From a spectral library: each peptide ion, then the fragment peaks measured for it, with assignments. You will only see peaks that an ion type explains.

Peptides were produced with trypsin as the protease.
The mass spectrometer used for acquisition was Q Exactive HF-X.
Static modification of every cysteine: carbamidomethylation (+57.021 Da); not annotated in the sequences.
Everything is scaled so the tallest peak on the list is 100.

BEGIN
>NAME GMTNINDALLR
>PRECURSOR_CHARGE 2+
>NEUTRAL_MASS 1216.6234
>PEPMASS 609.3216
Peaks
mz: 104.05 | intensity: 6 | annotation: imm(M)
mz: 161.07 | intensity: 29 | annotation: a2
mz: 175.12 | intensity: 27 | annotation: y1
mz: 189.07 | intensity: 25 | annotation: b2
mz: 198.09 | intensity: 6 | annotation: internal-TN-H2O
mz: 216.10 | intensity: 27 | annotation: internal-TN
mz: 272.11 | intensity: 7 | annotation: b3-H2O
mz: 288.20 | intensity: 13 | annotation: y2
mz: 290.12 | intensity: 8 | annotation: b3
mz: 386.15 | intensity: 7 | annotation: b4-H2O
mz: 401.29 | intensity: 11 | annotation: y3
mz: 472.32 | intensity: 32 | annotation: y4
mz: 587.35 | intensity: 23 | annotation: y5
mz: 684.37 | intensity: 8 | annotation: y6-NH3
mz: 701.39 | intensity: 100 | annotation: y6
mz: 814.48 | intensity: 47 | annotation: y7
mz: 911.49 | intensity: 8 | annotation: y8-NH3
mz: 928.52 | intensity: 37 | annotation: y8
mz: 1012.54 | intensity: 6 | annotation: y9-NH3
mz: 1029.57 | intensity: 28 | annotation: y9
END
Probability correct: 99%